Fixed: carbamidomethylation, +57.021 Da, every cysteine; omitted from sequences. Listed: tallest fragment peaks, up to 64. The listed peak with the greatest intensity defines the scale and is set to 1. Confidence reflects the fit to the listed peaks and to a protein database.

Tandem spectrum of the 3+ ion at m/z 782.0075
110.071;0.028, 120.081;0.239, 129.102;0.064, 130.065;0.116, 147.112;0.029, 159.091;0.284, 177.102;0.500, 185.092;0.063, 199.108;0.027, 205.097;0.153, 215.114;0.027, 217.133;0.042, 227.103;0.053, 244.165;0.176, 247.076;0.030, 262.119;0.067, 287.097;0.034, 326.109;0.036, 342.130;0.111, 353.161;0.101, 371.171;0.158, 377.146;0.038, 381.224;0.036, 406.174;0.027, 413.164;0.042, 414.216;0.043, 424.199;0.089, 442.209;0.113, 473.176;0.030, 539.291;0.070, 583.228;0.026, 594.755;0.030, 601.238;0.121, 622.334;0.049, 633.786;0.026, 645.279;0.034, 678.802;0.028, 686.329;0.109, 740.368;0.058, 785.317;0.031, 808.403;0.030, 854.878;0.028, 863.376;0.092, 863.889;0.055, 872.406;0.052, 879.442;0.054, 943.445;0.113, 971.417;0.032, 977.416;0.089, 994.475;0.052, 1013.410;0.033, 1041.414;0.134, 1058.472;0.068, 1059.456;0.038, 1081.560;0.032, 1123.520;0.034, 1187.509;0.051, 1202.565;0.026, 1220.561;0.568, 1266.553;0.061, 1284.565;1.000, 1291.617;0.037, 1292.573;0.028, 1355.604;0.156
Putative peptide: GFGDGGGAPSWAPEDAWM(+15.99)GTHPK
ID confidence: 99%
Modifications: oxidation on M18
Formula: C104H142N28O33S
Theoretical neutral mass: 2343.0015 Da
Precursor error: -0.3 ppm
Explained intensity: 82%
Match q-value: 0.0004
Order not fixed by the main ion series: G1-F2, G5-A8, P9-W11, G19-T20
Annotated peaks:
110.07	immonium H
120.08	immonium F
129.10	y1-H2O+
147.11	y1+
159.09	immonium W
177.10	a2+
185.09	internal PS
199.11	internal PE-CO
205.10	b2+
227.10	internal PE
244.17	y2+
262.12	b3+
287.10	internal GDGG
342.13	internal PED
353.16	internal PSW-H2O
371.17	internal PSW
377.15	b4+
381.22	y3+
413.16	internal APED
442.21	internal APSW
473.18	b6-H2O+
539.29	y5+
601.24	b8-H2O+
622.33	y6-CH4SO+
633.79	y11-H2O++
686.33	y6+
785.32	b10-H2O+
808.40	y7-CH4SO+
854.88	y15-NH3++
863.38	y15++
872.41	y7+
879.44	y8-CH4SO+
943.45	y8+
994.48	y9-CH4SO+
1058.47	y9+
1123.52	y10-CH4SO+
1187.51	y10+
1220.56	y11-CH4SO+
1266.55	y11-H2O+
1284.57	y11+
1355.60	y12+

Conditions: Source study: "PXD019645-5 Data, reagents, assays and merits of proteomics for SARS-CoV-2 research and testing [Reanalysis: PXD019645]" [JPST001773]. Proteins were cut into peptides with trypsin. Recorded on Orbitrap Fusion Lumos.